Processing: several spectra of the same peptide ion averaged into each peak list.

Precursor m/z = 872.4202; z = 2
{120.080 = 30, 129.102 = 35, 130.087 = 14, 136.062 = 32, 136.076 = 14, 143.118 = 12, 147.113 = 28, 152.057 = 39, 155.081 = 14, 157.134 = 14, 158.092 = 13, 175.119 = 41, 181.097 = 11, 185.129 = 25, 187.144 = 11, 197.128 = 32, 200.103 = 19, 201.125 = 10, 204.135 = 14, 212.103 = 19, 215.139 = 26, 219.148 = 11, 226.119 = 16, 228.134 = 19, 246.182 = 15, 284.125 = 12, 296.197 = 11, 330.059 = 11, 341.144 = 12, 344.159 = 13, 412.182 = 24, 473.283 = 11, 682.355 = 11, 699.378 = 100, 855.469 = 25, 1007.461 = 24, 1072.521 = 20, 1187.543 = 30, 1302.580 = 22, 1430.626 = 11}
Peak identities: {"y1+ +R": 175.119, "y4+ +NAI": 473.283, "y6+ +PE": 699.378, "y8+ +GV": 855.469, "y10+ +GC(cam)": 1072.521, "y11+ +N(deam)": 1187.543, "y12+ +D": 1302.580, "y13+ +Q": 1430.626, "b2+ +LT": 215.139, "y1-NH3+": 158.092, "y6-NH3+": 682.355, "b2-H2O+": 197.128, "b3-H2O+": 296.197, "a2+": 187.144, "internal-AI-CO": 157.134, "internal-AI": 185.129, "internal-TV": 201.125, "internal-VQ": 228.134, "internal-PEN": 341.144, "internal-PENA": 412.182}
Interpretation: LTVQDN(deam)GC(cam)GVPENAIR (confident, 99%)
Formula: C71H118N22O27S
Calculated mass: 1742.8257 Da
Taxon: Escherichia coli

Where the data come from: The sample is from Escherichia coli. The technique used to fragment the peptides was HCD.